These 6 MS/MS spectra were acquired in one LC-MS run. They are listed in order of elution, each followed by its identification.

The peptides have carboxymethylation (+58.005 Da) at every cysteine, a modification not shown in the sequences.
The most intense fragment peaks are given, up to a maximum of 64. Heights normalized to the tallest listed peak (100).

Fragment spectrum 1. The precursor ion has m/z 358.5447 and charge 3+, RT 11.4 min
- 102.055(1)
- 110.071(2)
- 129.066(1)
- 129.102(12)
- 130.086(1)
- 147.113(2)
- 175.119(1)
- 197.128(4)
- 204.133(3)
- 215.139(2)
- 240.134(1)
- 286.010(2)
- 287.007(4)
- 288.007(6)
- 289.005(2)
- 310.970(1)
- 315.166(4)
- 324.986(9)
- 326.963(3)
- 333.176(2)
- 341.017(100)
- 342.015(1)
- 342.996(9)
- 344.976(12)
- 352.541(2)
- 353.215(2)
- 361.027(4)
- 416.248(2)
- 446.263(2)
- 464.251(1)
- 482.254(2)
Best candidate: EIKEKLEGK (90%)
Mods: none
Source protein: A-kinase anchor protein 4 (AKAP4, Q5JQC9)
Position in protein: 235-243
Matched peaks:
102.055	a_1
129.102	y_1-H2O
130.086	y_1-NH3
147.113	y_1
204.133	y_2
215.139	a_2
315.166	y_3-H2O
333.176	y_3
352.541	precursor-H2O^3+
353.215	b_3-H2O
416.248	y_7^2+
446.263	y_4
482.254	b_4-H2O

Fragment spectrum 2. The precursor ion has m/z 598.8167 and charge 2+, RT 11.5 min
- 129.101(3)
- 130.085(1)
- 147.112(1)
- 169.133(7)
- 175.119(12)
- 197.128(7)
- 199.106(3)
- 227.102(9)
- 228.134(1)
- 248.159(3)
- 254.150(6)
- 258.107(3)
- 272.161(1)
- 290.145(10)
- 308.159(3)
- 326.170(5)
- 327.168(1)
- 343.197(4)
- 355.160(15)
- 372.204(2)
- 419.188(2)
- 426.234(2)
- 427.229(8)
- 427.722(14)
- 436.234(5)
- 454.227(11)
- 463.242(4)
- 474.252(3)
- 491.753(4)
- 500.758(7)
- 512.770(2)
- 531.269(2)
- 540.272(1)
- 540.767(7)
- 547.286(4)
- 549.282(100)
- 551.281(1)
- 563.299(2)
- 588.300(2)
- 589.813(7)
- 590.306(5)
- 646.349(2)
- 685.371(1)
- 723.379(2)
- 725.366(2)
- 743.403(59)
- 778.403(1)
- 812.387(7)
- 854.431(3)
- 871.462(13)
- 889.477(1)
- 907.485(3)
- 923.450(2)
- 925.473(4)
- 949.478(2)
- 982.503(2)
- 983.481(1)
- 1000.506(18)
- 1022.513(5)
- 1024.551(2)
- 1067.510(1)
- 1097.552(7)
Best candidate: VPEQPVKEDR (99%)
Mods: none
Source protein: A-kinase anchor protein 3 (AKAP3, O75969)
Position in protein: 617-626
Matched peaks:
169.133	a_2
175.119	y_1
197.128	b_2
199.106	int PE-CO
227.102	int PE
258.107	int EQ
290.145	y_2
308.159	b_3-H2O
326.170	b_3
355.160	int PEQ
372.204	y_6^2+
419.188	y_3
426.234	a_4
427.229	y_7-H2O^2+
427.722	y_7-NH3^2+
436.234	y_7^2+
454.227	b_4
491.753	y_8-H2O^2+
500.758	y_8^2+
540.272	y_9-H2O^2+
540.767	y_9-NH3^2+
547.286	y_4
549.282	y_9^2+
551.281	b_5
589.813	precursor-H2O^2+
590.306	precursor-NH3^2+
646.349	y_5
743.403	y_6
854.431	y_7-NH3
871.462	y_7
889.477	b_8-H2O
907.485	b_8
983.481	y_8-NH3
1000.506	y_8
1022.513	b_9
1097.552	y_9

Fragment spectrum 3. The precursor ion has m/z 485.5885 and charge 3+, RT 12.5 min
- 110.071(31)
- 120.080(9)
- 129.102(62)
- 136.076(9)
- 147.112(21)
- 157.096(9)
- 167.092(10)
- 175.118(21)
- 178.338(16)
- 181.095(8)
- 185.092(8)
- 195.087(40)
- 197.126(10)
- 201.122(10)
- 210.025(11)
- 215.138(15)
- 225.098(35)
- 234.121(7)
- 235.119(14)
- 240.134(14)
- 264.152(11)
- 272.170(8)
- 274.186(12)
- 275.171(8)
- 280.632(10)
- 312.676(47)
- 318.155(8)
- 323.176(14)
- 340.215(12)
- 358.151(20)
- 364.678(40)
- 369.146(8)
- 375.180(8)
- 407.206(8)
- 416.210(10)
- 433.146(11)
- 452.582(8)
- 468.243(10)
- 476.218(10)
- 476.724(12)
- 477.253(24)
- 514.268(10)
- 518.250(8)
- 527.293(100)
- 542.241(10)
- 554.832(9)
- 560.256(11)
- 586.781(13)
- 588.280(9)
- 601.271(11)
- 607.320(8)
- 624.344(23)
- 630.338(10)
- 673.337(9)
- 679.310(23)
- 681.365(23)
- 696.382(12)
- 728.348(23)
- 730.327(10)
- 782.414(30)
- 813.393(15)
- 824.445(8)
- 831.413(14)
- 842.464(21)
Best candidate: SHPHTITGPPSAPR (99%)
Mods: none
Source protein: Isoform 2 of Testis-expressed basic protein 1 (TSBP1, Q5SRN2-2)
Position in protein: 158-171
Matched peaks:
110.071	Imm-H
175.118	y_1
225.098	b_2
264.152	y_5^2+
272.170	y_2
280.632	b_5^2+
312.676	y_6^2+
407.206	b_8-H2O^2+
416.210	b_8^2+
527.293	y_5
542.241	b_5-H2O
560.256	b_5
607.320	y_6-NH3
624.344	y_6
673.337	b_6
681.365	y_7
782.414	y_8
813.393	b_8-H2O
831.413	b_8

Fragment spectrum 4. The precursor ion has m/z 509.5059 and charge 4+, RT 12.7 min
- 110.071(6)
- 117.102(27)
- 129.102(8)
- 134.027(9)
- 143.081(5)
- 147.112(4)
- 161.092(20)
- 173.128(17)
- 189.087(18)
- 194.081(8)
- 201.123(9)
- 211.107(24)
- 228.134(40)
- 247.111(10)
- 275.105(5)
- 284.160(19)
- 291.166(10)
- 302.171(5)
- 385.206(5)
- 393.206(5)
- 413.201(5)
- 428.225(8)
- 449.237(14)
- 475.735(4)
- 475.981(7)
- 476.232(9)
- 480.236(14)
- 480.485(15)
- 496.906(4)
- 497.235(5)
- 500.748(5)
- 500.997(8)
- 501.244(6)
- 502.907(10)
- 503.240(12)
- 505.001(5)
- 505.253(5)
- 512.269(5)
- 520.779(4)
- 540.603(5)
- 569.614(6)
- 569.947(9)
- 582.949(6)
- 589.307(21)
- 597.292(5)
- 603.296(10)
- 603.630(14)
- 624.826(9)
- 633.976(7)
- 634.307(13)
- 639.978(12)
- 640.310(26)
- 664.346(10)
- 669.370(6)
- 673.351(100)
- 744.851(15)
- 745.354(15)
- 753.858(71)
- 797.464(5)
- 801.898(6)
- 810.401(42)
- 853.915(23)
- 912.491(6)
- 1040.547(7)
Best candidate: VQTSLCPAHQDKLQHGSK (99%)
Mods: only the fixed ones
Source protein: Semenogelin-1 (SEMG1, P04279)
Position in protein: 234-251
Matched peaks:
110.071	Imm-H
129.102	y_1-H2O
147.112	y_1
161.092	int TS-CO
173.128	int SL-CO
189.087	int TS
201.123	int SL
211.107	b_2-NH3
228.134	b_2
247.111	int LC-CO
275.105	int LC
284.160	int TSL-H2O
291.166	y_3
302.171	int TSL
393.206	y_10^3+
428.225	y_4
449.237	y_12^3+
502.907	y_13^3+
503.240	y_13^3+ isotope
505.001	precursor-H2O^4+
505.253	precursor-NH3^4+
512.269	b_5-NH3
520.779	y_9^2+
540.603	y_14^3+
569.614	y_15^3+
569.947	y_15^3+ isotope
589.307	y_10^2+
603.296	y_16^3+
603.630	y_16^3+ isotope
624.826	y_11^2+
664.346	y_12-H2O^2+
669.370	y_6
673.351	y_12^2+
744.851	y_13-H2O^2+
745.354	y_13-H2O^2+ isotope
753.858	y_13^2+
797.464	y_7
810.401	y_14^2+
853.915	y_15^2+
912.491	y_8
1040.547	y_9

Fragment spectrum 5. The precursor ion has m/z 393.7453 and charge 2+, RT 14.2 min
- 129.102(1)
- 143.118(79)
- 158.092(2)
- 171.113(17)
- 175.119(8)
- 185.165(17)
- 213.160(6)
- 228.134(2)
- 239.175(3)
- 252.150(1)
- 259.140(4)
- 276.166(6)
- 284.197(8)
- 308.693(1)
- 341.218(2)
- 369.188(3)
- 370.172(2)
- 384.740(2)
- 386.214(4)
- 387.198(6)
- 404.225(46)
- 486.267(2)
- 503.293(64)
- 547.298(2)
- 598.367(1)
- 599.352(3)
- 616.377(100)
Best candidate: GILVQTR (95%)
Mods: none
Source protein: Histone H1t (H1-6, P22492)
Position in protein: 95-101
Matched peaks:
143.118	a_2
158.092	y_1-NH3
171.113	b_2
175.119	y_1
185.165	int LV-CO
213.160	int LV
228.134	int VQ
252.150	y_4^2+
259.140	y_2-NH3
276.166	y_2
284.197	b_3
308.693	y_5^2+
341.218	int LVQ
384.740	precursor-H2O^2+
386.214	y_3-H2O
387.198	y_3-NH3
404.225	y_3
486.267	y_4-NH3
503.293	y_4
598.367	y_5-H2O
599.352	y_5-NH3
616.377	y_5

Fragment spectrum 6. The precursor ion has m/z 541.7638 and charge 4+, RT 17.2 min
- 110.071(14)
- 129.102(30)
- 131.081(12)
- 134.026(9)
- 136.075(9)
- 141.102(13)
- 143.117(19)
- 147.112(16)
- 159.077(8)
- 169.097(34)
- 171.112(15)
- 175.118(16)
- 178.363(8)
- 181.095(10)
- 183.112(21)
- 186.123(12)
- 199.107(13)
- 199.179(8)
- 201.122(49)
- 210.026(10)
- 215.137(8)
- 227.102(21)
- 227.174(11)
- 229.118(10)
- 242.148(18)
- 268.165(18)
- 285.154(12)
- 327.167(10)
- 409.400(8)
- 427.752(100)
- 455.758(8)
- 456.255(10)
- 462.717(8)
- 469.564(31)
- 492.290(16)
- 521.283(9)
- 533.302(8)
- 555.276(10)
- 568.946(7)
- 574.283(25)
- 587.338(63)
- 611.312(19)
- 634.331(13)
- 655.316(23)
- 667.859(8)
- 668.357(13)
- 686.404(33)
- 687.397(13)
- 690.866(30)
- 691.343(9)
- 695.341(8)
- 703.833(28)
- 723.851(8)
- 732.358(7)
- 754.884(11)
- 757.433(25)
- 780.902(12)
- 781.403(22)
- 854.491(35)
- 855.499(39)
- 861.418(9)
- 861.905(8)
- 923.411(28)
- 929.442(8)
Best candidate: ASNGLCPEILGKPHDPDSQK (90%)
Mods: only the fixed ones
Source protein: Protein Flattop (CFAP126, Q5VTH2)
Position in protein: 105-124
Matched peaks:
110.071	Imm-H
129.102	y_1-H2O
131.081	a_2
147.112	y_1
159.077	b_2
574.283	y_5
611.312	y_11^2+
667.859	y_12^2+
668.357	y_12^2+ isotope
723.851	y_13-NH3^2+
780.902	y_14^2+
781.403	y_14^2+ isotope
861.418	y_15^2+
923.411	y_8

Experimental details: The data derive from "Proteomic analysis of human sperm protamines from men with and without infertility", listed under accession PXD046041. The material is from Homo sapiens. Sample conditions: material: sperm; extract: acid-extracted protamines, gel bands of protamine 1 and 2. Proteins were proteolysed with trypsin. Instrument = Orbitrap Fusion Lumos.